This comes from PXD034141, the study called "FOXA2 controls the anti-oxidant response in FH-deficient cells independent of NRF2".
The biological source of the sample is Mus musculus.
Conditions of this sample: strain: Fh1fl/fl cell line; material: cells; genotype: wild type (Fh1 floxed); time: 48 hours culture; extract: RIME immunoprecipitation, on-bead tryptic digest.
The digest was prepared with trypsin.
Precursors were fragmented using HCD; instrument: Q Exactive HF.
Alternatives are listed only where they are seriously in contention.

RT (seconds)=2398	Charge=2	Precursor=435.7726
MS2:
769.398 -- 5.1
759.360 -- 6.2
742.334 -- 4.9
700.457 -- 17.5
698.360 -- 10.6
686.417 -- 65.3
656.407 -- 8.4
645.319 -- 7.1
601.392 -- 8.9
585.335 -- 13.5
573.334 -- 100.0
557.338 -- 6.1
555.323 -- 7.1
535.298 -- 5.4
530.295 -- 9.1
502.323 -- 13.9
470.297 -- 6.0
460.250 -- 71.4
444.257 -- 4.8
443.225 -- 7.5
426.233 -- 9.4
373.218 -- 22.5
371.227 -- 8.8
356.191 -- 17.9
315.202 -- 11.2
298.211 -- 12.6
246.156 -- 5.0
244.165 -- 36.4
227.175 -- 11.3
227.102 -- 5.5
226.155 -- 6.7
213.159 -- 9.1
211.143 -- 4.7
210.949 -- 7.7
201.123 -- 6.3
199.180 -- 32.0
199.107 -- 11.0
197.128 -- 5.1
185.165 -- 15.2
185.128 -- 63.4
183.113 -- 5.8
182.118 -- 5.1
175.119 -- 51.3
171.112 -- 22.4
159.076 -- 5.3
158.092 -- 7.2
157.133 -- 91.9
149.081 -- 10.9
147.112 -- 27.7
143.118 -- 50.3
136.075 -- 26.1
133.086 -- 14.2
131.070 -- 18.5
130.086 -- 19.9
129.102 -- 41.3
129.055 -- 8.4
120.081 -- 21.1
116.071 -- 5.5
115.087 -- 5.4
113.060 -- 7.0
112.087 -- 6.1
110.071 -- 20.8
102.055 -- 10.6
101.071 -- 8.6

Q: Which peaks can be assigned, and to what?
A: 112.087 immonium R-17, 157.133 a2, 158.092 y1-17, 171.112 int. PT-28, 175.119 y1, 183.113 int. LS-18, 185.128 b2, 199.107 int. PT, 199.180 int. LI-28, 201.123 int. LS, 227.175 int. LI, 298.211 b3, 356.191 y3-17, 373.218 y3, 443.225 y4-17, 460.250 y4, 555.323 y5-18, 573.334 y5, 686.417 y6

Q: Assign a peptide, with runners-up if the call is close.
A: ALILSPTR, confident

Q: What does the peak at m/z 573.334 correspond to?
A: m/z 573.334 corresponds to y5, i.e. the last 5 residues (LSPTR), charge 1+.

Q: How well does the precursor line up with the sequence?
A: From the calculated m/z, 435.7740, an error of -3.2 ppm follows.